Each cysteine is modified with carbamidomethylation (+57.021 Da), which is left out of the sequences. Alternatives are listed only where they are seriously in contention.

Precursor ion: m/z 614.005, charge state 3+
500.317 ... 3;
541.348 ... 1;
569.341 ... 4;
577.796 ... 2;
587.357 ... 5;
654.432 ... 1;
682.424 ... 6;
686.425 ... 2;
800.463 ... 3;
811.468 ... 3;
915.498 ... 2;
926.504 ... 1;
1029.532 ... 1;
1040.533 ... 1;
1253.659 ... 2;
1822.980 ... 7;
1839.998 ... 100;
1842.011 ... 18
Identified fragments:
y4+	500.317
y5+ +S	587.357
y6+ +V	686.425
y7+ +N	800.463
y8+ +D	915.498
y9+ +N	1029.532
b5+	569.341
b6+ +L	682.424
b7+ +E	811.468
b9+ +ND	1040.533
b10++ +N	577.796
b11+ +V	1253.659
a5+	541.348
a6+	654.432
prec+	1839.998
Leading candidate: RLEGLLENDNVSPQKK
Reliability: confident
PTMs: none | Formula: C78H134N24O27 | Theoretical neutral mass: 1838.9850 Da | Share of listed intensity explained: 84% | Bond coverage: 8 of 15 | Observed mass: 1838.993 Da | Order taken from the database: R1-L5, P13-K16

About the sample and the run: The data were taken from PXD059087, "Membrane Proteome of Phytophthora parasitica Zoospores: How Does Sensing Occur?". organism=Phytophthora nicotianae. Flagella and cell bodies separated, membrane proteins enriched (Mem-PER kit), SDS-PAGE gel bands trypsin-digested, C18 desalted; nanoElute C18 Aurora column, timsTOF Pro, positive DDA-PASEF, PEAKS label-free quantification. Proteins were cut into peptides with trypsin. The peptides were measured on timsTOF Pro.